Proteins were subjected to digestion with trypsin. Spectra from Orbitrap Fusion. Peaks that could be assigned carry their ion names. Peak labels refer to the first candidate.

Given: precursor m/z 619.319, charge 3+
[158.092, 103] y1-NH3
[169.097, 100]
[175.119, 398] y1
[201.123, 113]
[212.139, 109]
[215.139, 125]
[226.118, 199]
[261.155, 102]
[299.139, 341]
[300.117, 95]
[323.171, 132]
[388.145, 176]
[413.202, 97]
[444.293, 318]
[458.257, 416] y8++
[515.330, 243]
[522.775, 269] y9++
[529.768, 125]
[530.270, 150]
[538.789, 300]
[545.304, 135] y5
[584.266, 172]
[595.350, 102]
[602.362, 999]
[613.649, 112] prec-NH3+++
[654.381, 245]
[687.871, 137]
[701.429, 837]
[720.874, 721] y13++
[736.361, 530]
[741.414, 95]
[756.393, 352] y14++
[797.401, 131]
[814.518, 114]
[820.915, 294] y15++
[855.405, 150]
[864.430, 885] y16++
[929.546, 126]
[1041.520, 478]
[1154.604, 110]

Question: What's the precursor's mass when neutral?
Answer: 1854.935 Da, i.e. (m/z − 1.00728) × 3.

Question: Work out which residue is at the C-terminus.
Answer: R = arginine.

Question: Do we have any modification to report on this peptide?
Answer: Negative.

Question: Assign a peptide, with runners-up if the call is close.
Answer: KSEAPALDEVRDELAGR - firm, 99%
Further peaks fit a co-eluting peptide: KITDPVSGQDIVSAGIVR, 3+, precursor 619.01. Ions: y4 444.29, y5 515.33, y6 602.36, b6 654.38, y7 701.43, b7 741.41, y8 814.52, y9 929.55, b10 1041.52, b11 1154.60